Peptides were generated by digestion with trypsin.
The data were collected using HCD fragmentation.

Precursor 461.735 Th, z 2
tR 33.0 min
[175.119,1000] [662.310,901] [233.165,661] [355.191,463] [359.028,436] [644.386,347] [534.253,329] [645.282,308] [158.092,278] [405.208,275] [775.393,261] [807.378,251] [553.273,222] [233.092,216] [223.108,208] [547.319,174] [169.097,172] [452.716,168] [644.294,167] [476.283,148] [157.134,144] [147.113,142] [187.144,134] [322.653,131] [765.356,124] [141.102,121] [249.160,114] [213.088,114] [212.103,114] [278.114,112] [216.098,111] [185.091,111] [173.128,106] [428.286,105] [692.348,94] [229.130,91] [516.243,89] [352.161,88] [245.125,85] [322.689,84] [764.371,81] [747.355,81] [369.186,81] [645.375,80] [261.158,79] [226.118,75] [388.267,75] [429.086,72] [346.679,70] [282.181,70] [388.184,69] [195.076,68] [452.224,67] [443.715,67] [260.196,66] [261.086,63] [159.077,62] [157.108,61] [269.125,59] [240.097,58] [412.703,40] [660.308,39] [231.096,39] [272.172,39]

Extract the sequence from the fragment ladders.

The precursor sits at m/z 461.735 with charge 2+, so the neutral mass is 921.455 Da.

y ions read from the C-terminal end; the starting point is water plus a proton (19.018):
y1 175.119: +156.101 = R
y3 405.208: +230.089 = a gap that could be E + T, or M + V
y4 534.253: +129.045 = E
y5 662.310: +128.057 = Q
y6 775.393: +113.083 = L/I
What remains between the final y ion and the whole peptide (MH+)? 147.07 = F

These singly charged ions give only part of the sequence: FLQE(230.089 Da)R. L = Leu or Ile.

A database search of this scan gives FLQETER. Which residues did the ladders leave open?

- TE: calculated 230.090, observed 230.089
Whole peptide: calculated 921.456 Da, measured 921.455.

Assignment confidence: 0.99
Fragment matches: 175.119 y1; 662.310 y5; 233.165 a2; 534.253 y4; 645.282 y5-NH3; 158.092 y1-NH3; 405.208 y3; 775.393 y6; 644.294 y5-H2O; 322.653 y5-H2O^2; 213.088 internal-ET-H2O; 516.243 y4-H2O; 261.158 b2; 388.184 y3-NH3; 157.108 y1-H2O; 231.096 internal-ET